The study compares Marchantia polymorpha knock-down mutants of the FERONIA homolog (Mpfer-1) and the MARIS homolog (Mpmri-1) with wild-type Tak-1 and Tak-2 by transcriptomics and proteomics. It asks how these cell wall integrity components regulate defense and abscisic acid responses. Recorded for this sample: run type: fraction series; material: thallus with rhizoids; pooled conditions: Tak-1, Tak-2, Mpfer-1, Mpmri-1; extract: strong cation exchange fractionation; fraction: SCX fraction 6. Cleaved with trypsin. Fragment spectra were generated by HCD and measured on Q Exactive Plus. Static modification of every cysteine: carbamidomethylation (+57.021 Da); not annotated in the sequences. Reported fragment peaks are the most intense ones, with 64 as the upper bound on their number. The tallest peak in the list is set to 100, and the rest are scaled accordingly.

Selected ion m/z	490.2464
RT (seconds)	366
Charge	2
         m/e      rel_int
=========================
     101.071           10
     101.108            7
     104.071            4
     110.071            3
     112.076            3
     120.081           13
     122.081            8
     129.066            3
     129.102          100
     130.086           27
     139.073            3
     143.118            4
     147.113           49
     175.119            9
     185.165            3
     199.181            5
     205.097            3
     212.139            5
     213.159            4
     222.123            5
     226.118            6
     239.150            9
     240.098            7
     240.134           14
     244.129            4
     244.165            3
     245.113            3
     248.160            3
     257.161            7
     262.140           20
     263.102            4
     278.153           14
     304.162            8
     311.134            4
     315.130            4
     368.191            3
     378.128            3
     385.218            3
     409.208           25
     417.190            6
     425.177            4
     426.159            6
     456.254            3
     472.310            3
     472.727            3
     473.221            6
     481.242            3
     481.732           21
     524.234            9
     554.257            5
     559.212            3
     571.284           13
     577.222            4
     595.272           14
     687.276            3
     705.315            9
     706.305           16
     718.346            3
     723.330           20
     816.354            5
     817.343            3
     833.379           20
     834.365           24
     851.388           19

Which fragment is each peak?
147.113 is y1; 262.140 is y2; 409.208 is y3; 524.234 is y4; 595.272 is y5; 723.330 is y6; 851.388 is y7; 257.161 is b2; 385.218 is b3; 456.254 is b4; 571.284 is b5; 718.346 is b6; 833.379 is b7; 417.190 is b7++; 129.102 is y1-H2O; 130.086 is y1-NH3; 244.129 is y2-H2O; 245.113 is y2-NH3; 705.315 is y6-H2O; 706.305 is y6-NH3; 834.365 is y7-NH3; 239.150 is b2-H2O; 240.134 is b2-NH3; 368.191 is b3-NH3; 554.257 is b5-NH3; 816.354 is b7-NH3; 101.108 is a1; 481.242 is precursor-H2O++; 481.732 is precursor-NH3++; 263.102 is DF internal; 315.130 is QAD internal; 378.128 is DFD internal; 101.071 is Q immonium; 120.081 is F immonium

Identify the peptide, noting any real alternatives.
KQQADFDK
P(correct): 99%
Next best: none found

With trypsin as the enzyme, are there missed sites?
1, after K1.